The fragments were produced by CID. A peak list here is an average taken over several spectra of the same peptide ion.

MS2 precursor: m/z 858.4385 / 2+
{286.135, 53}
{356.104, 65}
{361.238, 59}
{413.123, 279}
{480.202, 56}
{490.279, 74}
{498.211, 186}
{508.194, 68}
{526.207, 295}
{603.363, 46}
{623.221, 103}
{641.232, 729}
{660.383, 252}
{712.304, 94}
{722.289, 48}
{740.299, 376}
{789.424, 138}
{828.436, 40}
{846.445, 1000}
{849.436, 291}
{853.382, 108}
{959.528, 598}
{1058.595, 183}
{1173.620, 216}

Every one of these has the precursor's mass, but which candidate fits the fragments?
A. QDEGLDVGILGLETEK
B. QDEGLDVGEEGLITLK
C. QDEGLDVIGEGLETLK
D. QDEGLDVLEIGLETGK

C: QDEGLDVIGEGLETLK. Match counts for b and y ions: 4 for A, 4 for B, 9 for C and 4 for D.

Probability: 0.99
Peak labels:
846.445	y8
641.232	b6-17
959.528	y9
740.299	b7-17
526.207	b5-17
413.123	b4-17
660.383	y6
1173.620	y11
1058.595	y10
789.424	y7
853.382	b8-17
490.279	y4
356.104	b3-17
361.238	y3
286.135	internal GLD
603.363	y5
828.436	y8-18